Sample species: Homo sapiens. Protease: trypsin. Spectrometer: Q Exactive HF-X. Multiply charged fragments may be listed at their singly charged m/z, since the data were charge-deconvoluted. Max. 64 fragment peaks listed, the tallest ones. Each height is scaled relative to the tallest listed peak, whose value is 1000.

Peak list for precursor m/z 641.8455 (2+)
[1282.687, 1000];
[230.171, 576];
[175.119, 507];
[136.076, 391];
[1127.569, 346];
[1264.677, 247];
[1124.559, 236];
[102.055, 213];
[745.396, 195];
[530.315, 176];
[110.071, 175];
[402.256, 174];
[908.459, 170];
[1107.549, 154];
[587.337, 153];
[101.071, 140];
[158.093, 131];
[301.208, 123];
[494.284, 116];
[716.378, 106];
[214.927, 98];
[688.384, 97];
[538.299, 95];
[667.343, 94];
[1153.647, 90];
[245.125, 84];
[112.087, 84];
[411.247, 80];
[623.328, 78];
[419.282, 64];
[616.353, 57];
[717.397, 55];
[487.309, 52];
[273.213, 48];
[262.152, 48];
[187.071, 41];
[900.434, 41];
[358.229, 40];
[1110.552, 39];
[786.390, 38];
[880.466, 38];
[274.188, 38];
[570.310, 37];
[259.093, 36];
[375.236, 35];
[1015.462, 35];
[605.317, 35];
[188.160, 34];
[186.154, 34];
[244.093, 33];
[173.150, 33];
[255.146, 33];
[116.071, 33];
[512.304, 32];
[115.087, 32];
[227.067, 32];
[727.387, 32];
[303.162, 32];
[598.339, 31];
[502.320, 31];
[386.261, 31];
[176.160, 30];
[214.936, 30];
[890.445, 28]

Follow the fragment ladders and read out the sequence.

The precursor is at m/z 641.8455, its charge is 2+, and its neutral mass is 1281.676 Da.

y series, C-terminal end first, starting from the mass of water plus a proton (19.018):
y1 175.119: +156.101 = R
y2 262.152: +87.033 = S
y3 375.236: +113.084 = L/I
y4 538.299: +163.063 = Y
y5 667.343: +129.044 = E
y7 1153.647: +486.304 = possibly E + K(+229.16) (order not shown)
What is left from the last y ion to MH+: 129.04 = E

b series, read from the N-terminus, starting from a proton (1.007):
b2 487.309: +486.302 = possibly E + K(+229.16) (order not shown)
b3 616.353: +129.044 = E
b4 745.396: +129.043 = E
b5 908.459: +163.063 = Y
From the last b ion up to MH+ less water: 356.21 = a stretch of undetermined residues

From b 487.309, y 1153.647 and the neutral mass: 357.26 = K(+229.16)

EK[TMT6plex]EEYISR matches; calculated mass 1281.677 Da. The masses do not tell L from I, so that choice is not read from the ladders.

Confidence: very strong
Assigned peaks: 102.055 = a1, 112.087 = imm R-NH3, 136.076 = imm Y, 158.093 = y1-NH3, 175.119 = y1, 230.171 = cleaved tag, 245.125 = y2-NH3, 262.152 = y2, 375.236 = y3, 487.309 = b2, 538.299 = y4, 598.339 = b3-H2O, 616.353 = b3, 667.343 = y5, 717.397 = a4, 727.387 = b4-H2O, 745.396 = b4, 880.466 = a5, 890.445 = b5-H2O, 908.459 = b5, 1153.647 = y7, 1282.687 = parent